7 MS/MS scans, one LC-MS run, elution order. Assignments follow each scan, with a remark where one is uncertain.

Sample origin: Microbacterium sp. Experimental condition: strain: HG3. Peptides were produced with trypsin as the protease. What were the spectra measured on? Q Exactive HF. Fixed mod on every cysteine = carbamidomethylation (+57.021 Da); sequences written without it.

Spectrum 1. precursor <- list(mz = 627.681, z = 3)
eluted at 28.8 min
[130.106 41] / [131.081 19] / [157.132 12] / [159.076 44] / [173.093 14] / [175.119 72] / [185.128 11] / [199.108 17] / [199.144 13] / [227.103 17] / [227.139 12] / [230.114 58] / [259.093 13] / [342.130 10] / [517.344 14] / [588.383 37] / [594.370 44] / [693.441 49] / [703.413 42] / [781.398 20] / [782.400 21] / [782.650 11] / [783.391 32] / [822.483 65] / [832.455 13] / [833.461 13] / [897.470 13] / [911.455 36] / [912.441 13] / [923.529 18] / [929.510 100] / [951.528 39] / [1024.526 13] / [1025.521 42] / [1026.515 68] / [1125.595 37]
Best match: LGRVPAVEEPEDATLKR as its M+1 isotope - high, 99%
Stretches of unproven order: L1-A6, T14-K16
Explained peaks:
- 175.12: y1 +R
- 517.34: y4 +TLK
- 588.38: y5 +A
- 703.41: y6 +D
- 832.46: y7 +E
- 929.51: y8 +P
- 594.37: b6
- 693.44: b7 +V
- 822.48: b8 +E
- 951.53: b9 +E
- 923.53: a9
- 173.09: internal AT
- 199.11: internal EP-CO
- 227.10: internal EP
- 259.09: internal EE
- 342.13: internal PED
- 833.46: y7 iso1

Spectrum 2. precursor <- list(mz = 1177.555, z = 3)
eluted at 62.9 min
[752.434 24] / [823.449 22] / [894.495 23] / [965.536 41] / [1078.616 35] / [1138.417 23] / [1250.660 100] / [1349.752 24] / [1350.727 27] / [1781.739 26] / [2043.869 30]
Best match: INGDDYDTEDGTNVRDYVHVGDIAAAHVAAAQR as its M+2 isotope - low, 50%; IN(deam)GDDYDTEDGTNVRDYVHVGDIAAAHVAAAQR as its M+1 isotope - very low, 10%; anything else - low, 40%
Deamidation and a 13C precursor both add about 1 Da.
Explained peaks under the best match:
- 823.45: y8
- 894.50: y9 +A
- 965.54: y10 +A
- 1078.62: y11 +I
- 1250.66: y13 +GD
- 1349.75: y14 +V
- 1138.42: b10

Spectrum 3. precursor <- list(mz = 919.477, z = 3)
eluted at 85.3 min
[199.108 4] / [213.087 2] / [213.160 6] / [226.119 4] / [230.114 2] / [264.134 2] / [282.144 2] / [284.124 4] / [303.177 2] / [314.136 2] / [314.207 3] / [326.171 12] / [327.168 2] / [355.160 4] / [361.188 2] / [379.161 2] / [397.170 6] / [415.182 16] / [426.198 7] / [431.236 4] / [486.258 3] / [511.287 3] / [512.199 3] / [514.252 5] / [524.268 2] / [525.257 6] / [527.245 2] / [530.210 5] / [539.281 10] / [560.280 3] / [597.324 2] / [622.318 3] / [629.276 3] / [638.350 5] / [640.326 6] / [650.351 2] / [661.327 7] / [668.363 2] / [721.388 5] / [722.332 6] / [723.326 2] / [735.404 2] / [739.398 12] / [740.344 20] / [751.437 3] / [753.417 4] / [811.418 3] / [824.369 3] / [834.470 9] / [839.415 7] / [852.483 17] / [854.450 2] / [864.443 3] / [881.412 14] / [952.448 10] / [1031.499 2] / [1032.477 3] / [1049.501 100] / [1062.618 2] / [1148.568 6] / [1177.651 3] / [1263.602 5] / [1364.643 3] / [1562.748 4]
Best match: ETIAEPIAGTVAPTRVTPQEFSATNR - very low, 35%; anything else - medium, 65%
Explained peaks:
- 952.45: y8
- 1049.50: y9 +P
- 525.26: y9 2+
- 1031.50: y9-H2O
- 1032.48: y9-NH3
- 213.09: b2-H2O
- 326.17: b3-H2O
- 864.44: b9-H2O
- 230.11: internal AGT
- 327.17: internal TPQ
- 355.16: internal PQE

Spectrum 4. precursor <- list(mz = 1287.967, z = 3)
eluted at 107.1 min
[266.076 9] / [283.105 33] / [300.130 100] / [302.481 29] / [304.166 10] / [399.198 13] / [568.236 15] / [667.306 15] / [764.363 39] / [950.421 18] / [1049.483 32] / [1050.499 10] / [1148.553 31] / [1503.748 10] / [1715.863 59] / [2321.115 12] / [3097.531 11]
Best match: NGQVDAVTTDEAILIGYAAQDPDNLKVVGEPFSEER as its M+1 isotope - fairly high, 90%
Stretches of unproven order: N1-Q3, D5-I15, G16-D21, P22-K26, G29-E30, F32-E34, E35-R36
Explained peaks:
- 304.17: y2 +ER
- 667.31: y5 +FSE
- 764.36: y6 +P
- 950.42: y8 +GE
- 1049.48: y9 +V
- 1148.55: y10 +V
- 1715.86: y15
- 2321.12: y21
- 300.13: b3 +NGQ
- 399.20: b4 +V
- 3097.53: b30
- 283.11: b3-NH3
- 568.24: b6-NH3

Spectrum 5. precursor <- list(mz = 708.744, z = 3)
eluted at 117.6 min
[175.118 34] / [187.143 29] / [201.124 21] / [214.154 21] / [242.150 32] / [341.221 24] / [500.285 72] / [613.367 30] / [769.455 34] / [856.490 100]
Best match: QLVLGGSEVTGLLSGVLPEVR as its M+1 isotope - fairly high, 90%
Stretches of unproven order: Q1-L2, L4-L13, G15-V16, P18-V20
Explained peaks:
- 175.12: y1 +R
- 500.29: y4 +PEV
- 613.37: y5 +L
- 769.46: y7 +GV
- 856.49: y8 +S
- 242.15: b2 +QL
- 341.22: b3 +V
- 214.15: a2
- 201.12: internal VT

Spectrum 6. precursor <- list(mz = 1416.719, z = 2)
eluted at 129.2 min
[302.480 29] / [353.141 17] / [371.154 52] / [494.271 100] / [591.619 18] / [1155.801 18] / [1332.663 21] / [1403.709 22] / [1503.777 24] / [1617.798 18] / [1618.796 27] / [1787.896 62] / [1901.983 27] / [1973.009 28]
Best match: AGFTPGTDIALGLDVAATEFFKDGVYR as its M+1 isotope - low, 60%; anything else - low, 40%
Explained peaks:
- 494.27: y4
- 1332.66: y11
- 1403.71: y12 +A
- 1617.80: y14 +DV
- 1787.90: y16 +GL
- 371.15: internal PGTD
- 1618.80: y14 iso1

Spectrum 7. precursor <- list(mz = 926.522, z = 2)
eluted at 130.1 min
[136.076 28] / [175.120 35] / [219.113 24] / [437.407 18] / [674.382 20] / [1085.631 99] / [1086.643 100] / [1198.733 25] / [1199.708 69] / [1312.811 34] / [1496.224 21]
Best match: AFSSFLLGQLLLESAVR as its M+1 isotope - fairly high, 90%
Stretches of unproven order: A1-F2, S3-L6, G8-L11, L12-V16
Explained peaks:
- 175.12: y1 +R
- 674.38: y6
- 1085.63: y10
- 1198.73: y11 +L
- 219.11: b2 +AF
- 1086.64: y10 iso1